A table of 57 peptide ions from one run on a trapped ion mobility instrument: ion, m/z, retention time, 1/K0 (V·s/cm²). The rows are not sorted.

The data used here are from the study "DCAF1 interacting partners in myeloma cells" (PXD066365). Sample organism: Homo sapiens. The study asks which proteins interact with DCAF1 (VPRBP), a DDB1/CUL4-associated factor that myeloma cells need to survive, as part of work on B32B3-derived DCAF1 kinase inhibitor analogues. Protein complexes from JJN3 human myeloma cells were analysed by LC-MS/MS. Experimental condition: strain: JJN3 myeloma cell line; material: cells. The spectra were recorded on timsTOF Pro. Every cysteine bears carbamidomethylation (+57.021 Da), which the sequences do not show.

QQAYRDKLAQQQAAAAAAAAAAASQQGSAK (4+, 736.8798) RT 67.7 min; 1/K0 = 0.972
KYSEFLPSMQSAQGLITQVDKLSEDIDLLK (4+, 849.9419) RT 113.6 min; 1/K0 = 1.041
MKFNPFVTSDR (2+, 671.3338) RT 64.4 min; 1/K0 = 0.931
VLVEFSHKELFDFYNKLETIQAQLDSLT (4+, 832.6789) RT 114.4 min; 1/K0 = 0.946
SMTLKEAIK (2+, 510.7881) RT 40.5 min; 1/K0 = 0.857
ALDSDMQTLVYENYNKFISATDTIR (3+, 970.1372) RT 109.2 min; 1/K0 = 1.027
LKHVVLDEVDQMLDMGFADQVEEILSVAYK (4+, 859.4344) RT 118.7 min; 1/K0 = 0.988
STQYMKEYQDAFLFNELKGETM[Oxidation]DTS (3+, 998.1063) RT 95.7 min; 1/K0 = 1.011
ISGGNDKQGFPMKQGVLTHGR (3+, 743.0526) RT 44.5 min; 1/K0 = 0.908
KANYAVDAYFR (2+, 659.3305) RT 58.0 min; 1/K0 = 0.942
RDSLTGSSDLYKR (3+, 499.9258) RT 38.3 min; 1/K0 = 0.802
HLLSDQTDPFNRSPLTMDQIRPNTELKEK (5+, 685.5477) RT 80.2 min; 1/K0 = 0.908
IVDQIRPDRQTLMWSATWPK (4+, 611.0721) RT 87.6 min; 1/K0 = 0.851
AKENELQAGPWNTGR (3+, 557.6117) RT 52.2 min; 1/K0 = 0.819
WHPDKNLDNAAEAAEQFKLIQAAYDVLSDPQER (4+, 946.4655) RT 110.4 min; 1/K0 = 1.120
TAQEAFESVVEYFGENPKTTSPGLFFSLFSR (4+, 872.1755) RT 116.7 min; 1/K0 = 1.057
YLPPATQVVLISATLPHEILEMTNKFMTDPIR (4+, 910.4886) RT 118.8 min; 1/K0 = 1.093
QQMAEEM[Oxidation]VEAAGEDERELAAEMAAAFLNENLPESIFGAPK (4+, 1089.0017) RT 118.8 min; 1/K0 = 1.255
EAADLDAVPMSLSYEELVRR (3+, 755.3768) RT 95.7 min; 1/K0 = 0.970
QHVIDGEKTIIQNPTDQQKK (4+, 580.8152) RT 44.0 min; 1/K0 = 0.855
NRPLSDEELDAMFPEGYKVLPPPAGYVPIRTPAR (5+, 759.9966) RT 97.5 min; 1/K0 = 0.994
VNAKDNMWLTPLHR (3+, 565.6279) RT 62.7 min; 1/K0 = 0.854
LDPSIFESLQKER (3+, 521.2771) RT 81.8 min; 1/K0 = 0.824
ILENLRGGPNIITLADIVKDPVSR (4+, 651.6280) RT 100.6 min; 1/K0 = 0.926
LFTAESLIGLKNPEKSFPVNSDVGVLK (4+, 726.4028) RT 96.8 min; 1/K0 = 0.910
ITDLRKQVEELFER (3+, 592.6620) RT 92.3 min; 1/K0 = 0.835
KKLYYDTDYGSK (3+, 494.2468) RT 36.3 min; 1/K0 = 0.770
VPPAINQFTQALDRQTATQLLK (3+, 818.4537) RT 98.1 min; 1/K0 = 0.969
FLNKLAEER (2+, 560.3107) RT 43.3 min; 1/K0 = 0.892
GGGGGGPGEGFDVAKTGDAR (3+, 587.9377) RT 45.4 min; 1/K0 = 0.838
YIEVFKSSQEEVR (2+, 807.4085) RT 57.2 min; 1/K0 = 1.064
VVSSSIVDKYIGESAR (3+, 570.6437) RT 70.5 min; 1/K0 = 0.824
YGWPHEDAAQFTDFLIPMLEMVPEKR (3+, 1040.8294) RT 112.9 min; 1/K0 = 1.058
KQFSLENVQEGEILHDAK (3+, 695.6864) RT 70.1 min; 1/K0 = 0.902
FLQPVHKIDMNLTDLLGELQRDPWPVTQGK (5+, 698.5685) RT 108.8 min; 1/K0 = 0.882
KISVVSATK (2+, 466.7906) RT 14.4 min; 1/K0 = 0.787
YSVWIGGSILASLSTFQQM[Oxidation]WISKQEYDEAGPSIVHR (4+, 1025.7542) RT 117.8 min; 1/K0 = 1.110
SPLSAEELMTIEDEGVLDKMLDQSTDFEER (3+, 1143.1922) RT 112.3 min; 1/K0 = 1.194
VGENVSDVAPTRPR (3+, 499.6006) RT 42.8 min; 1/K0 = 0.797
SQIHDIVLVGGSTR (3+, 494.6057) RT 57.9 min; 1/K0 = 0.789
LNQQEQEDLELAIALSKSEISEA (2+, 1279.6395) RT 107.8 min; 1/K0 = 1.308
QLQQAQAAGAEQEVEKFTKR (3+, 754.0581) RT 66.5 min; 1/K0 = 0.951
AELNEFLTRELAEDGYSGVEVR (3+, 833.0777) RT 97.1 min; 1/K0 = 0.943
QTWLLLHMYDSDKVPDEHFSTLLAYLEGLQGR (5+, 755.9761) RT 112.3 min; 1/K0 = 0.953
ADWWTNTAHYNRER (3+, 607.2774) RT 53.6 min; 1/K0 = 0.842
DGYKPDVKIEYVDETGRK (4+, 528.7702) RT 56.2 min; 1/K0 = 0.814
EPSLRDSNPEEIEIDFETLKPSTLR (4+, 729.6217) RT 96.0 min; 1/K0 = 0.932
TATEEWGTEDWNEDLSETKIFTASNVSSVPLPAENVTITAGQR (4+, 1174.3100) RT 106.9 min; 1/K0 = 1.158
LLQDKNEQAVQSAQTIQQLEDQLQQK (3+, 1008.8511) RT 90.9 min; 1/K0 = 1.010
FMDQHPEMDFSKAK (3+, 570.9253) RT 54.9 min; 1/K0 = 0.818
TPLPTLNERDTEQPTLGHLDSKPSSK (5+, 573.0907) RT 63.7 min; 1/K0 = 0.847
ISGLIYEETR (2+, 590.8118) RT 61.1 min; 1/K0 = 0.881
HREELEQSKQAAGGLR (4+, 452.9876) RT 14.7 min; 1/K0 = 0.772
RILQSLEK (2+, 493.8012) RT 37.7 min; 1/K0 = 0.851
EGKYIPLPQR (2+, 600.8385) RT 47.3 min; 1/K0 = 0.885
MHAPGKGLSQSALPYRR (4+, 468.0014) RT 42.9 min; 1/K0 = 0.785
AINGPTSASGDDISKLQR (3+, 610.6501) RT 52.7 min; 1/K0 = 0.832